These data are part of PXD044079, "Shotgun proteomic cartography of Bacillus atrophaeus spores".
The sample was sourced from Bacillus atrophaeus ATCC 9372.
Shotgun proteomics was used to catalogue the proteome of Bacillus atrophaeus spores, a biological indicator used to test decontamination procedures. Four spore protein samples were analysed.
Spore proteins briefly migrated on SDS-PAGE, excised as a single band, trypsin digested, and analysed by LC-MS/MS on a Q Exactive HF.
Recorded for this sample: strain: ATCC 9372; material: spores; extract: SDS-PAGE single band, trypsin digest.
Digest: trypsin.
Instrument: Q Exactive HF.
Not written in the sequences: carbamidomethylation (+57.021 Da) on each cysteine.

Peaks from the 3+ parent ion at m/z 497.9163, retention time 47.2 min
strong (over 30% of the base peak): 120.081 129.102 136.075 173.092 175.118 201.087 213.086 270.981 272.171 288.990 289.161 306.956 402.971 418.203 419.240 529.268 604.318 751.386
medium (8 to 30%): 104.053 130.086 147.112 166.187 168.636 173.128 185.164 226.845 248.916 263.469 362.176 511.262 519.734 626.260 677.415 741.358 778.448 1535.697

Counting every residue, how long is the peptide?
The peptide is 12 residues long.

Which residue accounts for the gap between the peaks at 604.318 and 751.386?
Spacing 147.068 -> phenylalanine (F), residue mass 147.068.

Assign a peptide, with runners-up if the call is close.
{"EKRDPDFGQFPR": "confident, 99%"}

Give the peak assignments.
immonium F 120.081, y5 604.318, b4 529.268, y6 751.386, y3 419.240, y1 175.118, y2 272.171, b4-H2O 511.262, b6 741.358, b6-H2O++ 362.176